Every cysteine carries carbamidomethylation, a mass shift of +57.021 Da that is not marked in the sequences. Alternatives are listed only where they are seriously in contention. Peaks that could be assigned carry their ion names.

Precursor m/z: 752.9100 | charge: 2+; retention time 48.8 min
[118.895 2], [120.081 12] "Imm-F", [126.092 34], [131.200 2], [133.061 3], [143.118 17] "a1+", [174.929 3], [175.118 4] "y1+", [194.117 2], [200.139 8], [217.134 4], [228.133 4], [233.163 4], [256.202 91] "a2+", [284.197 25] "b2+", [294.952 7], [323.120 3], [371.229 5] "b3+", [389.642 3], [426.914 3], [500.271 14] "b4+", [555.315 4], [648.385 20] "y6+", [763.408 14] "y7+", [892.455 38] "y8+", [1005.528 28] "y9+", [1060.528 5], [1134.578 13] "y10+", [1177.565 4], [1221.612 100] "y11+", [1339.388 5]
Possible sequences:
1) (+42.01)-KISEIEDAAFLAR [0.80]
2) K(+42.01)ISEIEDAAFLAR [0.10]
These differ only in where the modification sits.
Protein: Erlin-2 (ERLIN2, O94905)
Location: 241-253
Observed mass: 1503.805 Da

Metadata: Sample from Homo sapiens. Peptides were produced with trypsin as the protease. Precursor fragmentation: HCD.